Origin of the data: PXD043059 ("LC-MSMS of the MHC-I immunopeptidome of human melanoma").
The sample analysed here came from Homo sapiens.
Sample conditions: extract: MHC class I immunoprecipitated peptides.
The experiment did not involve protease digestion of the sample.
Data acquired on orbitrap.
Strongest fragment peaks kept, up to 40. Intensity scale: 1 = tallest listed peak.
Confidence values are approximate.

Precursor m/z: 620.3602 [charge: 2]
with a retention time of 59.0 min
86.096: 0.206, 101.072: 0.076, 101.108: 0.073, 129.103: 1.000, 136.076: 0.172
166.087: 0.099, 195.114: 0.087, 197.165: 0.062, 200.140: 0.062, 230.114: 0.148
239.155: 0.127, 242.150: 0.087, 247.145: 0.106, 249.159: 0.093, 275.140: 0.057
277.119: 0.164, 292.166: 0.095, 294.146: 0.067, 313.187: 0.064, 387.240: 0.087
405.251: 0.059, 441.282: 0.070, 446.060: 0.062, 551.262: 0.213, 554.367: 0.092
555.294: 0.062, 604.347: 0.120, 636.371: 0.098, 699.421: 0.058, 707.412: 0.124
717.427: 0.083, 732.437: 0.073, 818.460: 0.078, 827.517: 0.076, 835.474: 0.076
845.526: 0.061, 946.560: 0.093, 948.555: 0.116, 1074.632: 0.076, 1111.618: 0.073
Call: KYLQAKLTQF [0.99]
Modified residues: none | Elemental formula: C59H94N14O15 | Monoisotopic mass: 1238.7023 Da | Precursor error: +2.9 ppm | Share of listed intensity explained: 53% | Backbone bonds with an ion: 9 of 9 | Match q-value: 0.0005 | Protein: NEDD8 ultimate buster 1 (NUB1, Q9Y5A7) | Position in protein: 5-14 | Protein's organism: Homo sapiens
Peak assignments: 86.096 = imm. L/I | 101.072 = imm. Q | 101.108 = a1 | 136.076 = imm. Y | 166.087 = y1 | 200.140 = int(AK) | 230.114 = int(TQ) | 242.150 = int(LQ) | 275.140 = b2-NH3 | 277.119 = y2-NH3 | 292.166 = b2 | 294.146 = y2 | 313.187 = int(LQA) | 387.240 = b3-H2O | 405.251 = b3 | 441.282 = int(LQAK) | 604.347 = b5 | 636.371 = y5 | 707.412 = y6 | 732.437 = b6 | 827.517 = b7-H2O | 835.474 = y7 | 845.526 = b7 | 948.555 = y8 | 1074.632 = b9 | 1111.618 = y9